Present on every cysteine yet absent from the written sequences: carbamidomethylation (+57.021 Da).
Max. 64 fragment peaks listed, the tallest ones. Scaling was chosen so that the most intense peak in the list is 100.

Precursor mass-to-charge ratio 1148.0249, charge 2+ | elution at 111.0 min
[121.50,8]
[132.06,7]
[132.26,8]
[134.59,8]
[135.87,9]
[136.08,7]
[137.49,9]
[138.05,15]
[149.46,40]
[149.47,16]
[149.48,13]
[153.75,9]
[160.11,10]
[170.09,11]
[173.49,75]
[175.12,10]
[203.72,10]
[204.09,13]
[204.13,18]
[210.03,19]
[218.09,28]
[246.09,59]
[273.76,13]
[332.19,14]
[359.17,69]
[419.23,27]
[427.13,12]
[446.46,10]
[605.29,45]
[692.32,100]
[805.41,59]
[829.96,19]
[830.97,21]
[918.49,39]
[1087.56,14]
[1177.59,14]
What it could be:
#1 NMLIDCENQCVIISGESGAGK (confidence 99%)
PTMs: only the fixed ones; Bonds covered: 10 of 20; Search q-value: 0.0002; Source protein: Unconventional myosin-If (Myo1f, P70248); Position in protein: 96-116; Neutral mass: 2294.035 Da; Residues the ladder does not order: N1-M2, I4-Q9, C10-V11, G15-E16, G18-A19, G20-K21
Labelled peaks:
204.13: y_2
332.19: y_4
419.23: y_5
605.29: y_7
692.32: y_8
805.41: y_9
918.49: y_10
1177.59: y_12
246.09: b_2
359.17: b_3
218.09: a_2

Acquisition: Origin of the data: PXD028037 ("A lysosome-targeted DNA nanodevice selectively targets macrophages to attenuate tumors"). Species of origin: Mus musculus. Cleavage enzyme: trypsin. MS2 spectra: HCD, acquired on Orbitrap Fusion Lumos.